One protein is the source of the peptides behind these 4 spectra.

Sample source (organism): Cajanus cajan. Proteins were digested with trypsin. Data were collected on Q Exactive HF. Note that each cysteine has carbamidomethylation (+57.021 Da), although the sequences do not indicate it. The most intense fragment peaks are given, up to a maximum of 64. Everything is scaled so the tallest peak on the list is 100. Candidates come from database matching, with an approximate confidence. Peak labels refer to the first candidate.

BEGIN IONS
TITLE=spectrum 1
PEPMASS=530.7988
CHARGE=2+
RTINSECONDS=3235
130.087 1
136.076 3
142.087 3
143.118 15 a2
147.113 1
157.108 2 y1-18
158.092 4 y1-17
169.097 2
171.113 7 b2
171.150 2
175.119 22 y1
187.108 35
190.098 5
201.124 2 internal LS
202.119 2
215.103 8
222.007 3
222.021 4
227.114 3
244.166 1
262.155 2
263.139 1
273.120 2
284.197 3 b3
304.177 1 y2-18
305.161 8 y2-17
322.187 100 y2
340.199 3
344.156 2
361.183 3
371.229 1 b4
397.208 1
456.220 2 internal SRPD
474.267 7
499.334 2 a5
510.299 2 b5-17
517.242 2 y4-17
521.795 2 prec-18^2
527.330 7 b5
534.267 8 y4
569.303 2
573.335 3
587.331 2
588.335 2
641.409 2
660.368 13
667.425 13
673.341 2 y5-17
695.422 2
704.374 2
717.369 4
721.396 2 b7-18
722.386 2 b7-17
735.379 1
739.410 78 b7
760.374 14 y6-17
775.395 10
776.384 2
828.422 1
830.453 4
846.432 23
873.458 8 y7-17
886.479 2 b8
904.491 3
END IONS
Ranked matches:
1) GLLSRPDFR, 99%
Another precursor seems to contribute: DVADSVLADR (2+), giving 215.103 is b2; 361.183 is y3; 474.267 is y4; 573.335 is y5; 660.368 is y6; 775.395 is y7; 846.432 is y8

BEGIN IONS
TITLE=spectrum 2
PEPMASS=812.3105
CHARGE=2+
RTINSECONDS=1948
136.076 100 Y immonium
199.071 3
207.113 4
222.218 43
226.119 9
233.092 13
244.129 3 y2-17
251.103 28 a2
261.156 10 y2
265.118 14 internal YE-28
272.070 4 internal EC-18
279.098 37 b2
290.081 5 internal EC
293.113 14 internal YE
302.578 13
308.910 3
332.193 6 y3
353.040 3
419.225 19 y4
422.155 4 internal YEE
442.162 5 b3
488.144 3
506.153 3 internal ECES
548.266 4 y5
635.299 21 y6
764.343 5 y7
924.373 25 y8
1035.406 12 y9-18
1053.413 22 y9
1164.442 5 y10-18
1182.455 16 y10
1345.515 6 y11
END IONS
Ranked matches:
1) YDYEECESESANK, 99%

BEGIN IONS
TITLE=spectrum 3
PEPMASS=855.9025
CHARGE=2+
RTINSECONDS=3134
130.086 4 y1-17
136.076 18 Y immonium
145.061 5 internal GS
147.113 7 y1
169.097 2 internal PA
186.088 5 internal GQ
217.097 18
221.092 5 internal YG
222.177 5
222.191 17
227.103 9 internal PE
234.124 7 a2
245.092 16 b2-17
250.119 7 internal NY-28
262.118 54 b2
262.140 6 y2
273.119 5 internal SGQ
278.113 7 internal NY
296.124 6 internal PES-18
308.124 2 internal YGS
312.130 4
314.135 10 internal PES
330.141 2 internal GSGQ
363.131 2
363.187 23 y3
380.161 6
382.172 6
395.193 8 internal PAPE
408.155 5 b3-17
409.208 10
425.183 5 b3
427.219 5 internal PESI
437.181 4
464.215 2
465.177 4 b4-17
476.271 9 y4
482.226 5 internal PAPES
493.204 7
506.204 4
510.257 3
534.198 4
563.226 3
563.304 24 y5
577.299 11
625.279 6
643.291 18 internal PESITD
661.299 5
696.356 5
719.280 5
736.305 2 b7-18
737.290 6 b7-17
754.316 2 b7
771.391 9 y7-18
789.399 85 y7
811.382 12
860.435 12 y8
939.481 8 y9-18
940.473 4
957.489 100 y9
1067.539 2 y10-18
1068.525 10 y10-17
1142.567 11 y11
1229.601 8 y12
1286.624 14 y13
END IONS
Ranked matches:
1) FNYGSGQPAPESITDK, 99%

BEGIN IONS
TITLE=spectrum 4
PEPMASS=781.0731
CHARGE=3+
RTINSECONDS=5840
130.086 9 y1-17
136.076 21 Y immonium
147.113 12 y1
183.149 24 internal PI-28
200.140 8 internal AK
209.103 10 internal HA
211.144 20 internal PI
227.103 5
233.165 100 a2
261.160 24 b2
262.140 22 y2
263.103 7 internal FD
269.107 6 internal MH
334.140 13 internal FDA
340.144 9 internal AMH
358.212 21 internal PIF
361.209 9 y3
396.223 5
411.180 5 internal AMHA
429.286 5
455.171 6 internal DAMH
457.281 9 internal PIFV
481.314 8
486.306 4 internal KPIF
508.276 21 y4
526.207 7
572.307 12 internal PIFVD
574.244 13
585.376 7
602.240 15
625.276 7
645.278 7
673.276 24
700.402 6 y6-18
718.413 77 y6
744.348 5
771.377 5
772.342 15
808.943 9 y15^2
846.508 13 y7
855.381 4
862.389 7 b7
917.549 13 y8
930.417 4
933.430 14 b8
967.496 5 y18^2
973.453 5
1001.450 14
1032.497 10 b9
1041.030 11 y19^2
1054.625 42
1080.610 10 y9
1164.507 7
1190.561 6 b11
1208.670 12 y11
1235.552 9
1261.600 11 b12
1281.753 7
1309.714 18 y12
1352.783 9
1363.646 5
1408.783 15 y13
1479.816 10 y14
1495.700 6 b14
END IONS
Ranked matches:
1) FIFDAMHAVTGAYAKPIFVDK, 99%

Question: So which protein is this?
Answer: phosphoglucomutase (alpha-D-glucose-1,6-bisphosphate-dependent) (KK1_007636, A0A151U6T2).

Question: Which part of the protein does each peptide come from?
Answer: FNYGSGQPAPESITDK (200-215), GLLSRPDFR (273-281), FIFDAMHAVTGAYAKPIFVDK (282-302), YDYEECESESANK (506-518).

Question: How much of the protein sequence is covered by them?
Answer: 59/635 residues (9%).